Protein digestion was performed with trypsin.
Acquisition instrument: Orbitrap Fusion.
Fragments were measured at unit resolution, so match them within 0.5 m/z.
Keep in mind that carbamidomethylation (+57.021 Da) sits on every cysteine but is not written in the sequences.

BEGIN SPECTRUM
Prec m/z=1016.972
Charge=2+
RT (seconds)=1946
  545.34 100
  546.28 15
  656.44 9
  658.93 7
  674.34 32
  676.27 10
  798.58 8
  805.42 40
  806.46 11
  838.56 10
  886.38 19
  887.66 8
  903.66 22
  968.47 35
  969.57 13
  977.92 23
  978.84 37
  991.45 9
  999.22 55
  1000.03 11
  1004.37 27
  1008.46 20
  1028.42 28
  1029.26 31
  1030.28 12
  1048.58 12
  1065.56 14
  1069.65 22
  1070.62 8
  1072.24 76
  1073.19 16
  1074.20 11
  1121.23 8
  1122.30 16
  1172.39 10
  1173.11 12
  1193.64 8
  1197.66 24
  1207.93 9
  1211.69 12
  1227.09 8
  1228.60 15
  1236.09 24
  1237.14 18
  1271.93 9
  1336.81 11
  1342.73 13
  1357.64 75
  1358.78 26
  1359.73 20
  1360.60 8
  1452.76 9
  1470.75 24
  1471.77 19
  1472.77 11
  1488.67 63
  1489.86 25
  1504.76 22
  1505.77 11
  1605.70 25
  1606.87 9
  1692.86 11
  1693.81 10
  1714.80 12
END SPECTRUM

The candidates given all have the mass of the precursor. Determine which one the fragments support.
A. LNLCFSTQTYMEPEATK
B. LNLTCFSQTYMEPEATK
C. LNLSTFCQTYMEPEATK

The peptide is LNLSTFCQTYMEPEATK (C). Totals of matched b and y ions: 13 for A, 13 for B and 17 for C.

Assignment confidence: 0.99
Fragment annotation:
y5	545.34
y5 13C	546.28
y6-H2O	656.44
y6	674.34
b6	676.27
y7	805.42
y7 13C	806.46
y15++	903.66
y8	968.47
y8 13C	969.57
b9-NH3	1048.58
b9	1065.56
y9	1069.65
y9 13C	1070.62
y10	1197.66
b10	1228.60
y11	1357.64
y11 13C	1358.78
b12-H2O	1470.75
b12-H2O 13C	1471.77
b12	1488.67
b12 13C	1489.86
y12	1504.76
y12 13C	1505.77
y13	1605.70
y13 13C	1606.87
y14	1692.86
y14 13C	1693.81
b14	1714.80